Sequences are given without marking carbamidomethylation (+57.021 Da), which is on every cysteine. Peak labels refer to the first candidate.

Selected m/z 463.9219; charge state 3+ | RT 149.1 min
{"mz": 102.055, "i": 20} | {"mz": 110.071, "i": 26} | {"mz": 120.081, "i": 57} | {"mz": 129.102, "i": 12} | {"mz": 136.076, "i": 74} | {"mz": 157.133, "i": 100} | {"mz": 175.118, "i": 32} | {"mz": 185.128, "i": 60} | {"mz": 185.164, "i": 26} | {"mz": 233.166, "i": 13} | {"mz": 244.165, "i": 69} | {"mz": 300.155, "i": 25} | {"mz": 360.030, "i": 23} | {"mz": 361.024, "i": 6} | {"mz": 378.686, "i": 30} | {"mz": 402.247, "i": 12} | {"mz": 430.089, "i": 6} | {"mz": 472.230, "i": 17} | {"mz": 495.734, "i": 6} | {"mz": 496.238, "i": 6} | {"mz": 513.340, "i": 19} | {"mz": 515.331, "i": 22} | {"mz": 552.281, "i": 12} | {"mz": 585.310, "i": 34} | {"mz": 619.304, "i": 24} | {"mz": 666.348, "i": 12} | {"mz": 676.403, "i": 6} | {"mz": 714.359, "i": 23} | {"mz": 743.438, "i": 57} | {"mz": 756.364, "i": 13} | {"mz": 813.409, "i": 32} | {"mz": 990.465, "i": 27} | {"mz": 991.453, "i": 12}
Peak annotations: Imm-E 102.055, y1-18 129.102, Imm-Y 136.076, y2 244.165, b3 472.230, y5 513.340, b4 585.310, y6 676.403, b5 714.359
Shortlist: {"REWLEYGVLPK": "99%"}
Modified residues: none
Error: -1.0 ppm
Intensity explained: 30%
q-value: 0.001
Source protein: Transcriptional repressor, CI/C2 family (PP_3033, Q88IG6)
Residues: 75-85
Protein's organism: Pseudomonas putida
Neutral mass: 1388.744 Da
Residues the ladder does not order: R1-W3, G7-L9, P10-K11

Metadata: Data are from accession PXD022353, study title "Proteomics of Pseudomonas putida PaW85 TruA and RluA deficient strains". Species sampled: Pseudomonas putida KT2440. The sample: strain: PaW85 (KT2440 isogenic); material: whole cells; genotype: truA deletion; medium: M9 glucose + casamino acids; time: mid-log phase. The proteins had been digested by trypsin. The spectra were recorded on LTQ Orbitrap XL.